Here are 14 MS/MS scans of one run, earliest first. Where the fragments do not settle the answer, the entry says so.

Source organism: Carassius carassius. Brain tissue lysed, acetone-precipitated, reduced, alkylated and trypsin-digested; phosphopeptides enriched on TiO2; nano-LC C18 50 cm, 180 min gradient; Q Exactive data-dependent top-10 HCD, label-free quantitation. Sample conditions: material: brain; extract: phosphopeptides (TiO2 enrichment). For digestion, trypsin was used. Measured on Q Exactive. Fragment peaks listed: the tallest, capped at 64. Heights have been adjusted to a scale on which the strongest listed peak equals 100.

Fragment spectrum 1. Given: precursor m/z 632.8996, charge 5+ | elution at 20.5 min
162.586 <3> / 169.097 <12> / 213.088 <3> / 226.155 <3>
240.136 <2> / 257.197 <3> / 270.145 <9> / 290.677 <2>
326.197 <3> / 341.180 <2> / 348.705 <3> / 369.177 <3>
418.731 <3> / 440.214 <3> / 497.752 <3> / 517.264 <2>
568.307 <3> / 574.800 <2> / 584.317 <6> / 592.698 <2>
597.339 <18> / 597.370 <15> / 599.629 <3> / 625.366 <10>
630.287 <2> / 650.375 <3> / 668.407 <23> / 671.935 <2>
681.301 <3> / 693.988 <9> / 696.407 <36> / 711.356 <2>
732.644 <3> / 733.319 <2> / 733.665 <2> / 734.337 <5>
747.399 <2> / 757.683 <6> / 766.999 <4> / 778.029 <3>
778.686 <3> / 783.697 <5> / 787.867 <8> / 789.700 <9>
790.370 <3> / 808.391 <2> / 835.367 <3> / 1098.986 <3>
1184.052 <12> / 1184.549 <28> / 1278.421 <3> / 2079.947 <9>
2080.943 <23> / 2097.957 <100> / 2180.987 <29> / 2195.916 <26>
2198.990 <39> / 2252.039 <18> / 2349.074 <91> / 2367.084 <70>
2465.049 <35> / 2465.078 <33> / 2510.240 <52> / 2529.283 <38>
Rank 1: KKPDGVAPATPNTEHAGQPGDRGSVS(+79.97)SYEK 25%; alternatively KKPDGVAPATPNTEHAGQPGDRGSVSS(+79.97)YEK 20%; alternatively KKPDGVAPATPNTEHAGQPGDRGS(+79.97)VSSYEK 15%
Explained peaks for the leading candidate: int. APA at 240.136, b2 at 257.197, int. PAT at 270.145, int. KPD at 341.180, b7++ at 348.705, int. PDGV at 369.177, int. PDGVA at 440.214, y9-H3PO4++ at 497.752, a6 at 597.370, b6 at 625.366, a7 at 668.407, y12++ at 681.301, b7 at 696.407, y20+++ at 732.644, y23-H3PO4++ at 1184.052, y23-H3PO4++ isotope at 1184.549, y20-H3PO4 at 2097.957, y20 at 2195.916, y21-H3PO4 at 2198.990, y23-H3PO4 at 2367.084, y23 at 2465.078

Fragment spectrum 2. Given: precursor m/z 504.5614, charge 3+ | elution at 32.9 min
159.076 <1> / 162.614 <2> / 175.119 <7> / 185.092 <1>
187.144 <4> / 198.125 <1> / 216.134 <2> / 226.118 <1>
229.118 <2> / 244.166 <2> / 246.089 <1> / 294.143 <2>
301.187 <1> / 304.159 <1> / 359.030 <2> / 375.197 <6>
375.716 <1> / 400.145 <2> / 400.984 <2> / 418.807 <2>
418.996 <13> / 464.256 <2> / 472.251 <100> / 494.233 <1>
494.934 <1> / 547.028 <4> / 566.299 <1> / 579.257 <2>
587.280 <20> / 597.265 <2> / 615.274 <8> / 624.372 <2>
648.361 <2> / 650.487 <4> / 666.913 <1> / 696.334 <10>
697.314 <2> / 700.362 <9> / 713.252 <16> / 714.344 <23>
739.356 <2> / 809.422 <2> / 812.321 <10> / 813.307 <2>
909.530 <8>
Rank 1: SKSAS(+79.97)GDVLDPAER 50%; alternatively SKS(+79.97)ASGDVLDPAER 40%; alternatively S(+79.97)KSASGDVLDPAER 5%
Explained peaks for the leading candidate: int. SA at 159.076, y1 at 175.119, b2-H2O at 198.125, b2 at 216.134, int. LD at 229.118, y5++ at 294.143, y2 at 304.159, y3 at 375.197, y4 at 472.251, y5 at 587.280, b7-H3PO4 at 615.274, y6 at 700.362, b7 at 713.252, b8-H3PO4 at 714.344, b8 at 812.321

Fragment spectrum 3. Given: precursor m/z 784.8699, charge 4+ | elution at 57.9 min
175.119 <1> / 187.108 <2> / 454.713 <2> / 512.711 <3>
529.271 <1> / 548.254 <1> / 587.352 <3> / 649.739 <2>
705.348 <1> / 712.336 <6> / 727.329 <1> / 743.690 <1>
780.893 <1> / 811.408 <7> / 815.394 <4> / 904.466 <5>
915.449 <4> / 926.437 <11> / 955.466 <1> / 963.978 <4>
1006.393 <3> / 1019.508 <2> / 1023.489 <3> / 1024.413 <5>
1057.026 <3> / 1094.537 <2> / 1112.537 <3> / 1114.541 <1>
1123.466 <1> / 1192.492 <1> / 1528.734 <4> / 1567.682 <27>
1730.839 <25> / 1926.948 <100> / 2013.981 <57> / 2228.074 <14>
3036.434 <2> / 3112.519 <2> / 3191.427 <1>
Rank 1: ERATANS(+79.97)VDVSPVTTHRTDDSTEGILER 95%
Modifications: phosphorylation on S7
Monoisotopic mass: 3135.4470 Da
Error: +1.1 ppm
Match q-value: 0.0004
Explained peaks: y1 at 175.119, int. VS at 187.108, b9++ at 512.711, b5 at 529.271, y5 at 587.352, b14-H3PO4++ at 705.348, b7-H3PO4 at 712.336, b8-H3PO4 at 811.408, y14++ at 815.394, y8 at 904.466, y16++ at 915.449, b9-H3PO4 at 926.437, y17-NH3++ at 955.466, y17++ at 963.978, b9-H2O at 1006.393, y9 at 1019.508, b9 at 1024.413, y19++ at 1057.026, b11-H3PO4 at 1112.537, y20++ at 1114.541, b10 at 1123.466, b11-H2O at 1192.492, y13 at 1528.734, y15 at 1730.839, y17 at 1926.948, y18 at 2013.981, y20 at 2228.074

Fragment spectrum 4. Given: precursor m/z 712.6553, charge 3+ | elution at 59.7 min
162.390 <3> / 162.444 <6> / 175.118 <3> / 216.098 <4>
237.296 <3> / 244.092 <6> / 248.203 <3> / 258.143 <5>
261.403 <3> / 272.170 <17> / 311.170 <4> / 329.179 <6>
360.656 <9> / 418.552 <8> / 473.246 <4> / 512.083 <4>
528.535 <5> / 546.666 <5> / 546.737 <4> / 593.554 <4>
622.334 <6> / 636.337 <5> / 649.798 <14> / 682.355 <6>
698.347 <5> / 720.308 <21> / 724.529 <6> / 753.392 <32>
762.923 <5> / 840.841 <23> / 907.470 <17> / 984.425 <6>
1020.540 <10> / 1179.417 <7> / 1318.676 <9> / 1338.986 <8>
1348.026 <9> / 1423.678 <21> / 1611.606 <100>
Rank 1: AEERPVAPGLSQT(+79.97)PPSS(+79.97)PR 45%; alternatively AEERPVAPGLS(+79.97)QTPPSS(+79.97)PR 30%; alternatively AEERPVAPGLSQT(+79.97)PPS(+79.97)SPR 5%
Explained peaks for the leading candidate: y1 at 175.118, int. GLS at 258.143, y2 at 272.170, int. LSQ-H2O at 311.170, int. LSQ at 329.179, y6++ at 360.656, y6-H3PO4 at 622.334, b6 at 682.355, y6 at 720.308, b7 at 753.392, b9 at 907.470, b10 at 1020.540, b13-H3PO4 at 1318.676

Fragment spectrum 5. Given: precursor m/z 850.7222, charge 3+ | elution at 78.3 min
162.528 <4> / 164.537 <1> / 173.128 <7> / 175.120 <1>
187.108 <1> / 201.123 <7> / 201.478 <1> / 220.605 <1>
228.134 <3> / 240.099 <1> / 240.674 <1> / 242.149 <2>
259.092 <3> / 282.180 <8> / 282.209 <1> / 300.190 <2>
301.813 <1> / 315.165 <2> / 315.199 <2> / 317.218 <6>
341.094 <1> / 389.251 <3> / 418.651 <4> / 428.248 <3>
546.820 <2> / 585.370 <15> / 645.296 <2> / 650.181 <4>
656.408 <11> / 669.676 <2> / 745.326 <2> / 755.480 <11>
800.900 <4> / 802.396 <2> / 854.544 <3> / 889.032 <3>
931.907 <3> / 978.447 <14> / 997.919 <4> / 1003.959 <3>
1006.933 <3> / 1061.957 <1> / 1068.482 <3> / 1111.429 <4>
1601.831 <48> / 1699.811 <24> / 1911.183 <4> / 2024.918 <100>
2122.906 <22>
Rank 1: LSVQPS(+79.97)DEDEEEEEVVAPVKGGK 90%
Modifications: phosphorylation on S6
Monoisotopic mass: 2549.1422 Da
Error: +1.0 ppm
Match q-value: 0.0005
Explained peaks: a2 at 173.128, y2-NH3 at 187.108, b2 at 201.123, int. VQ at 228.134, int. EE at 259.092, b3-H2O at 282.180, b3 at 300.190, int. SVQ at 315.165, y4 at 389.251, b4 at 428.248, y6 at 585.370, y7 at 656.408, y8 at 755.480, y9 at 854.544, y19++ at 1061.957, y19-H3PO4 at 2024.918, y19 at 2122.906

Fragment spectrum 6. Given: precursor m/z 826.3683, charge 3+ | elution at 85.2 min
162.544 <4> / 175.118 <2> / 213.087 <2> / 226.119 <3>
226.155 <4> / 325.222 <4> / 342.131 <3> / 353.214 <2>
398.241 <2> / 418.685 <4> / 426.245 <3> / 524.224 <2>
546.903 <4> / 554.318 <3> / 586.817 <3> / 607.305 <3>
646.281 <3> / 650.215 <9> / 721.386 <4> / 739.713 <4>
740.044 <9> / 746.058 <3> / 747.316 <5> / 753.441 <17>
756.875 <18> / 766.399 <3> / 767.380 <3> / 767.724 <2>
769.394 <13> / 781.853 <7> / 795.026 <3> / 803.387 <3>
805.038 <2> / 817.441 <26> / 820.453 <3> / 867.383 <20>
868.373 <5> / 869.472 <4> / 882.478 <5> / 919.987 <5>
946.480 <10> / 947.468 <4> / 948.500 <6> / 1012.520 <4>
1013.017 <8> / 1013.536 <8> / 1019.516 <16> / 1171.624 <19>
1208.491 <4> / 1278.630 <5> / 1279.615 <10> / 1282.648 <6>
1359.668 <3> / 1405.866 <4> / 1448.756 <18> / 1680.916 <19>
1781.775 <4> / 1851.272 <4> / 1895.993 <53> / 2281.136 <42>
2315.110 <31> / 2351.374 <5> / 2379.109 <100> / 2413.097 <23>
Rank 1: TVRS(+79.97)PYT(+79.97)PDEPKEPIWVM(+15.99)R 60%; alternatively TVRS(+79.97)PY(+79.97)TPDEPKEPIWVM(+15.99)R 15%; alternatively T(+79.97)VRSPYT(+79.97)PDEPKEPIWVM(+15.99)R 10%
Explained peaks for the leading candidate: y1 at 175.118, b4-H3PO4 at 426.245, b4 at 524.224, y4 at 607.305, y6-CH4SO at 753.441, y12++ at 756.875, b13-H3PO4++ at 781.853, prec-CH4SO+++ at 805.038, y6 at 817.441, b7-H3PO4 at 867.383, y7-CH4SO at 882.478, y7 at 946.480, y9 at 1171.624, b10-H3PO4 at 1208.491, y10-H2O at 1282.648, y12-CH4SO at 1448.756

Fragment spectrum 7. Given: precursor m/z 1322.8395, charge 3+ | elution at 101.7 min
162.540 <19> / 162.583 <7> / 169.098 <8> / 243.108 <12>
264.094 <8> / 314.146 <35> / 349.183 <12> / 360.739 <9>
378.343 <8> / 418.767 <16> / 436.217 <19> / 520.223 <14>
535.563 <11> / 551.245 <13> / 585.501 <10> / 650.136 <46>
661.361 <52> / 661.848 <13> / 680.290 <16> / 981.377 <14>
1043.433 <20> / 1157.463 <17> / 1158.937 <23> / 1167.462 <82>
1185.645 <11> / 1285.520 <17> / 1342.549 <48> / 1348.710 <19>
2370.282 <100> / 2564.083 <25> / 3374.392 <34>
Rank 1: NQAYS(+79.97)TEWSDDEQPAGYSGNETNGGANSFEEDSSSR 20%; alternatively NQAYSTEWS(+79.97)DDEQPAGYSGNETNGGANSFEEDSSSR 20%; alternatively NQAYSTEWSDDEQPAGYS(+79.97)GNETNGGANSFEEDSSSR 15%; alternatively NQAYST(+79.97)EWSDDEQPAGYSGNETNGGANSFEEDSSSR 15%
Explained peaks for the leading candidate: b2 at 243.108, b3 at 314.146, y3 at 349.183, y4 at 436.217, y5 at 551.245, y6 at 680.290, y9 at 1043.433, y10 at 1157.463, y12 at 1285.520, y13 at 1342.549

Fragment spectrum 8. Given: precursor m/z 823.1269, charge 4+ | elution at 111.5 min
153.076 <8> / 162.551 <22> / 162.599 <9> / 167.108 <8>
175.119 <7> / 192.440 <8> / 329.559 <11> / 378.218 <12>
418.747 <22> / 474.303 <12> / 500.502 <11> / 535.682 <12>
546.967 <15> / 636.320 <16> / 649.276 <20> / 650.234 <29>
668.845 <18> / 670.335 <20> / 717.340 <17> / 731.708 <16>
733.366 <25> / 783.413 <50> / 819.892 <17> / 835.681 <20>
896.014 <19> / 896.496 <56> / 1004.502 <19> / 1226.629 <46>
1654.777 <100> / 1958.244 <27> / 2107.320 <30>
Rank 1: LFGHSQLIQS(+79.97)DDDVGDQQPFANAHDVLSR 90%
Modifications: phosphorylation on S10
Monoisotopic mass: 3288.4837 Da
Error: -1.6 ppm
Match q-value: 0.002
Explained peaks: y1 at 175.119, y4 at 474.303, y12-H2O++ at 668.845, b6 at 670.335, y13-NH3++ at 733.366, b7 at 783.413, b8 at 896.496, y11 at 1226.629, y15 at 1654.777

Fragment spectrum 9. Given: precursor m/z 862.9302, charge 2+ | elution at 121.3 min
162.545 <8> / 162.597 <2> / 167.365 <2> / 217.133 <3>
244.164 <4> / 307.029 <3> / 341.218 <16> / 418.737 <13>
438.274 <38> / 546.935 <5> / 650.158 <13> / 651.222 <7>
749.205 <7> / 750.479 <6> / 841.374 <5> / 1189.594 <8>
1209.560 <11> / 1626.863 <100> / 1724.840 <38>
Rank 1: (-17.03)-QPS(+79.97)EDEIIKLAPPPK 90%
Modifications: cyclisation to pyroglutamate on the N-terminus and phosphorylation on S3
Monoisotopic mass: 1723.8434 Da
Error: +1.4 ppm
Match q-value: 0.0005
Explained peaks: y2 at 244.164, y3 at 341.218, y4 at 438.274, b6-H3PO4 at 651.222, b6 at 749.205, y7 at 750.479, b11-H3PO4 at 1189.594, prec at 1724.840

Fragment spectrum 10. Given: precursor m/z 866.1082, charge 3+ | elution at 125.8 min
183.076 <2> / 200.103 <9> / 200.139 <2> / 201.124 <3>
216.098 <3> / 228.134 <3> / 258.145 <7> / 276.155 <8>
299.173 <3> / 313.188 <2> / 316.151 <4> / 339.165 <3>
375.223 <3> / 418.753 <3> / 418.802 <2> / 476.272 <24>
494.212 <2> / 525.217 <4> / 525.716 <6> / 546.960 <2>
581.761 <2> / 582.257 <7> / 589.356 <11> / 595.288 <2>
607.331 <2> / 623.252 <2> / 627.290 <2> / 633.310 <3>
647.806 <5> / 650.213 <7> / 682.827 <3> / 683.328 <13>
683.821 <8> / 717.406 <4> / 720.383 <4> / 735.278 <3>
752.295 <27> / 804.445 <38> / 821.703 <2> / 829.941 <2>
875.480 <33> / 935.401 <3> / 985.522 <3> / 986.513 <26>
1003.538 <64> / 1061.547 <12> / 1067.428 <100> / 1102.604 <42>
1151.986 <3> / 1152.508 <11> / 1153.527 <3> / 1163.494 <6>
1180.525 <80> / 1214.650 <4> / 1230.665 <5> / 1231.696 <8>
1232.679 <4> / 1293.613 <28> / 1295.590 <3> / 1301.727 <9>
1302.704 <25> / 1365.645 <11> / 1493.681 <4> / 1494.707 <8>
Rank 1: ALGGGM(+15.99)RQS(+79.97)GVLAAAGKIALSDMIGR 60%
Explained peaks: b4 at 299.173, y4 at 476.272, y12-H2O++ at 607.331, b13++ at 647.806, b14++ at 683.328, b21++ at 1003.538, y12-NH3 at 1214.650, y12 at 1231.696, y13 at 1302.704, b14 at 1365.645, b16 at 1493.681

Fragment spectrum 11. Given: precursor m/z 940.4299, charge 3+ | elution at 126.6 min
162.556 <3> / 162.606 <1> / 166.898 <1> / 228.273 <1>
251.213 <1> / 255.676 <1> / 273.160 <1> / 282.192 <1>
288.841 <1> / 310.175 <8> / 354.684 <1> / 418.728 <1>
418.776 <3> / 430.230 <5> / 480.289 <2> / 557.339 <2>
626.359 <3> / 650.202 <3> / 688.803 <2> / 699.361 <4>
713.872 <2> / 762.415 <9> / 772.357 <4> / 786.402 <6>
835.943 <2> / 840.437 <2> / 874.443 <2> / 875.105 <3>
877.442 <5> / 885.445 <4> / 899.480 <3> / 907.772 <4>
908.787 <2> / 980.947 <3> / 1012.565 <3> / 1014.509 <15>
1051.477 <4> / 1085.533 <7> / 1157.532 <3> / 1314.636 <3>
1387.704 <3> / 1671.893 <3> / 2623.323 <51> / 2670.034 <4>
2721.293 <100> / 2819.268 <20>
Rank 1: SISRIS(+79.97)SGS(+79.97)NPFLDIAHDPNAAVYK 30%; alternatively SISRIS(+79.97)S(+79.97)GSNPFLDIAHDPNAAVYK 30%; alternatively SISRISS(+79.97)GS(+79.97)NPFLDIAHDPNAAVYK 15%
Explained peaks for the leading candidate: y2 at 310.175, y4 at 480.289, b5 at 557.339, b6-H3PO4 at 626.359, y13++ at 713.872, y7 at 762.415, y15++ at 835.943, y8 at 877.442, prec-H3PO4+++ at 907.772, y9 at 1014.509, b10-H3PO4 at 1051.477, y10 at 1085.533, prec at 2819.268

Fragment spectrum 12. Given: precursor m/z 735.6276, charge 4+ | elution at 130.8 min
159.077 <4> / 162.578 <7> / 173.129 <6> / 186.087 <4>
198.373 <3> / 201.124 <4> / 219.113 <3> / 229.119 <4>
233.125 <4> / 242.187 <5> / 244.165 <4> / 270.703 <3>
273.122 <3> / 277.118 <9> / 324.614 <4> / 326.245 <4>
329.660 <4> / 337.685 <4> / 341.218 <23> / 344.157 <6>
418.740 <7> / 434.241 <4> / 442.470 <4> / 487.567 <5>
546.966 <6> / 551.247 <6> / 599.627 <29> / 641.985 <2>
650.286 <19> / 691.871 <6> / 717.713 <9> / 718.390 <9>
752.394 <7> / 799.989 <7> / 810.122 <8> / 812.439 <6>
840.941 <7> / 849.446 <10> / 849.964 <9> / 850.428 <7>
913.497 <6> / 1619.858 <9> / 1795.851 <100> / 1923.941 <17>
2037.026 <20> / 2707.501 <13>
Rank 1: ASGQAFEVILKPPSPVSDVAHSITS(+79.97)PPK 40%; alternatively ASGQAFEVILKPPS(+79.97)PVSDVAHSITSPPK 25%; alternatively ASGQAFEVILKPPSPVSDVAHS(+79.97)ITSPPK 10%; alternatively ASGQAFEVILKPPSPVS(+79.97)DVAHSITSPPK 5%
Explained peaks for the leading candidate: b2 at 159.077, int. SI-CO at 173.129, int. GQ at 186.087, int. SI at 201.124, int. AF at 219.113, int. EV at 229.119, int. LK at 242.187, y2 at 244.165, int. FE at 277.118, int. VIL at 326.245, y3 at 341.218, b4 at 344.157, y18+++ at 641.985, y15-H3PO4++ at 752.394, y17-H3PO4++ at 849.446, y18-H3PO4++ at 913.497, y17 at 1795.851, y18 at 1923.941, y19 at 2037.026

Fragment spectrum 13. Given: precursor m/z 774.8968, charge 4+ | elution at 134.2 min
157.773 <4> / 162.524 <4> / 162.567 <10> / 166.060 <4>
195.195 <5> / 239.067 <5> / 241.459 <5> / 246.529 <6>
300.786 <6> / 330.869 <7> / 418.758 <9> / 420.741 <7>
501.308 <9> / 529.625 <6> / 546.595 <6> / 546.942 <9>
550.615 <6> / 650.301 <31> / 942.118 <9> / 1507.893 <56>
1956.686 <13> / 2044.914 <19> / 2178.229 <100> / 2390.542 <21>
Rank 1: (-17.03)-QKSM(+15.99)EHVPPY(+79.97)DVVPSMRPIILVGPSLK 35%; alternatively (-17.03)-QKS(+79.97)M(+15.99)EHVPPYDVVPSMRPIILVGPSLK 25%
Explained peaks for the leading candidate: y5 at 501.308, y14 at 1507.893

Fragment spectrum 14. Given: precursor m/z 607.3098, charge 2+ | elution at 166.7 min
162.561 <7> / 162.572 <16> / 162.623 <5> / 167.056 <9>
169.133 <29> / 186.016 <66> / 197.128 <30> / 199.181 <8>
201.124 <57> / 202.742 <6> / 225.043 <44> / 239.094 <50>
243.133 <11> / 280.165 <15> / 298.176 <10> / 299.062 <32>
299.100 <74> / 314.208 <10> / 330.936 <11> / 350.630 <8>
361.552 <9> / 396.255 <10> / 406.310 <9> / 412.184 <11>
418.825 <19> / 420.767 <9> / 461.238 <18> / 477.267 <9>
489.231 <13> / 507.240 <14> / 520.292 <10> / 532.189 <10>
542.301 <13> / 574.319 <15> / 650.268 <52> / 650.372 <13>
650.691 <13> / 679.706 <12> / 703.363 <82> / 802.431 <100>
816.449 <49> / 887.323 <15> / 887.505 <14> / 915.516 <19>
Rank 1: VPVTYLELLS(+79.97) 90%
Modifications: phosphorylation on S10
Monoisotopic mass: 1212.6043 Da
Error: +0.6 ppm
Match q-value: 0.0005
Explained peaks: a2 at 169.133, y1 at 186.016, b2 at 197.128, y2-H3PO4 at 201.124, int. PVT-H2O at 280.165, int. PVT at 298.176, y2 at 299.100, y3-H3PO4 at 314.208, y3 at 412.184, int. PVTY at 461.238, int. VTYL at 477.267, b5-H2O at 542.301, int. PVTYL at 574.319, int. PVTYLE at 703.363, b7 at 802.431, b8 at 915.516